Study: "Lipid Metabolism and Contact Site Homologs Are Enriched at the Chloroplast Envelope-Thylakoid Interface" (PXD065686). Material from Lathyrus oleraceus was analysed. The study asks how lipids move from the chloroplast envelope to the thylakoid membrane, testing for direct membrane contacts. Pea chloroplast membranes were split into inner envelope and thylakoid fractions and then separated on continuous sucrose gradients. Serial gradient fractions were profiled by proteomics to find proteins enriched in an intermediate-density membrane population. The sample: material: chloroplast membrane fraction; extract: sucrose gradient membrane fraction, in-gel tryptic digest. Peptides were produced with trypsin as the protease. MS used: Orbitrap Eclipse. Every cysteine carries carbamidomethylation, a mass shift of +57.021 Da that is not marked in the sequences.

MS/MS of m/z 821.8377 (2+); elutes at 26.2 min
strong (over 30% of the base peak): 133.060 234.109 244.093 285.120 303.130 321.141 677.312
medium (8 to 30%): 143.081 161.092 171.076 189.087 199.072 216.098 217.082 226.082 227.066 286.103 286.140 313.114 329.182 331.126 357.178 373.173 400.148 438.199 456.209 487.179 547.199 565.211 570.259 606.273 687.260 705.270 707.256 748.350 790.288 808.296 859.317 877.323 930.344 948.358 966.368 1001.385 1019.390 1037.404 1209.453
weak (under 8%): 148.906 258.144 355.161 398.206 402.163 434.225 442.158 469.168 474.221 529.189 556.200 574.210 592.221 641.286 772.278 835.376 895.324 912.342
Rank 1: DQSSSSDTSAAN[Deamidated]GISTN (95%)
Molecular formula: C61H99N19O34; Calculated monoisotopic mass: 1641.6602 Da; Precursor error: +0.4 ppm; Cleavages seen: 11 of 16; Source protein: DUF7733 domain-containing protein (KIW84_076359, A0A9D4VWC8); Protein positions: 207-223; Protein's organism: Pisum sativum; Observed mass: 1641.661 Da; Stretches of unproven order: D1-Q2, D7-T8, N12-G13
Peaks accounted for: 133.06 (y1+), 143.08 (int AA), 161.09 (int TS-CO), 171.08 (int TS-H2O), 189.09 (int TS), 216.10 (a2+), 217.08 (y2-NH3+), 226.08 (b2-H2O+), 227.07 (b2-NH3+), 234.11 (y2+), 244.09 (b2+), 258.14 (int GIS), 286.14 (int N[Deamidated]GI), 303.13 (a3+), 313.11 (b3-H2O+), 321.14 (y3+), 331.13 (b3+), 357.18 (int AN[Deamidated]GI), 373.17 (int N[Deamidated]GIS), 400.15 (b4-H2O+), 434.23 (y4+), 474.22 (y5-NH3+), 487.18 (b5-H2O+), 574.21 (b6-H2O+), 592.22 (b6+), 606.27 (y6+), 677.31 (y7+), 748.35 (y8+), 790.29 (b8-H2O+), 808.30 (b8+), 835.38 (y9+), 877.32 (b9-H2O+), 895.32 (b9+), 948.36 (b10-H2O+), 966.37 (b10+), 1019.39 (b11-H2O+), 1037.40 (b11+), 1209.45 (b13+)